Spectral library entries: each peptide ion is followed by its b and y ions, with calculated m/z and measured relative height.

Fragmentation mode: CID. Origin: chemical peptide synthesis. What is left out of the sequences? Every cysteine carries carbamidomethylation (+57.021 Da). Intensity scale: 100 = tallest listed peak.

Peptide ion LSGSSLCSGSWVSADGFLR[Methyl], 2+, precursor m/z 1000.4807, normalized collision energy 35
302.2187 1 y2
432.2089 2 b5
449.2871 2 y3
506.3085 23 y4
532.7798 1 y9++
545.2930 2 b6
621.3355 20 y5
648.3226 1 y12++
692.3726 18 y6
705.3236 4 b7
728.3379 2 y13++
779.4046 100 y7
784.8799 3 y14++
792.3557 3 b8
828.3959 2 y15++
849.3771 4 b9
871.9120 3 y16++
878.4730 57 y8
900.4227 23 y17++
936.4091 8 b10
943.9387 5 y18++
1064.5524 33 y9
1122.4884 11 b11
1151.5844 18 y10
1208.6058 40 y11
1221.5569 21 b12
1295.6378 49 y12
1308.5889 3 b13
1379.6260 4 b14
1455.6686 52 y13
1494.6530 10 b15
1551.6744 1 b16
1568.7526 10 y14
1655.7847 3 y15
1698.7428 2 b17
1811.8269 5 b18

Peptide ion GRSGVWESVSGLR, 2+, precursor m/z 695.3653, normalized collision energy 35
214.1299 5 b2
288.2030 3 y2
301.1619 8 b3
345.2245 36 y3
358.1833 5 b4
374.2034 5 y7++
430.2065 5 b8++
432.2565 21 y4
457.2518 15 b5
467.2431 5 y8++
479.7407 3 b9++
523.2567 8 b10++
531.3250 13 y5
545.2880 5 y10++
551.7675 5 b11++
588.8040 5 y11++
608.3094 8 b12++
618.3569 100 y6
643.3311 18 b6
666.8546 97 y12++
747.3995 41 y7
772.3737 64 b7
859.4057 13 b8
933.4789 79 y8
958.4741 31 b9
1032.5472 10 y9
1045.5061 54 b10
1089.5687 28 y10
1102.5276 18 b11
1176.6007 51 y11
1215.6117 36 b12

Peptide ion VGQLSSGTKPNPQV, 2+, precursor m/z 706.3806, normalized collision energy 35
285.1557 19 b3
343.1976 53 y3
392.2216 3 y7++
398.2398 22 b4
429.7376 6 b9++
457.2405 8 y4
485.2718 25 b5
535.2855 6 b11++
554.2933 81 y5
564.3064 17 y11++
572.3038 22 b6
583.8118 33 b12++
628.3357 39 y12++
629.3253 19 b7
647.8411 100 b13++
656.8464 14 y13++
682.3882 39 y6
730.3730 17 b8
783.4359 28 y7
840.4574 81 y8
858.4680 78 b9
927.4894 75 y9
955.5208 8 b10
1014.5214 86 y10
1069.5636 78 b11
1127.6055 36 y11
1166.6165 6 b12

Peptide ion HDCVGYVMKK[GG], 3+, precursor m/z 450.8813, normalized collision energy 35
253.0931 2 b2
256.5997 5 b4++
261.1557 15 y1
285.1105 9 b5++
310.1834 31 y4++
366.6421 25 b6++
389.2507 19 y2
391.7151 14 y5++
413.1238 34 b3
416.1763 24 b7++
420.2258 11 y6++
481.6966 3 b8++
512.1922 10 b4
520.2912 100 y3
545.7441 2 b9++
549.7754 1 y8++
569.2137 55 b5
607.2888 2 y9++
619.3596 87 y4
732.2770 56 b6
782.4229 7 y5
831.3454 12 b7
839.4444 5 y6

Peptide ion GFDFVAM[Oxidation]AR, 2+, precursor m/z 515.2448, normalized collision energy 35
175.1190 2 y1
205.0972 9 b2
246.1561 9 y2
320.1241 20 b3
355.6863 1 y6++
393.1915 24 y3
413.1998 13 y7++
464.2286 100 y4
467.1925 24 b4
486.7340 5 y8++
563.2970 42 y5
566.2609 58 b5
637.2980 19 b6
710.3654 25 y6
784.3334 11 b7
825.3923 27 y7
855.3705 6 b8

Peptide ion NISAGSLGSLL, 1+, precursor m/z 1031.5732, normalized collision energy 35
502.3235 3 y5
530.2569 3 b6
589.3555 3 y6
643.3409 16 b7
646.3770 8 y7
700.3624 9 b8
717.4141 9 y8
787.3945 22 b9
804.4462 23 y9
900.4785 100 b10
917.5302 3 y10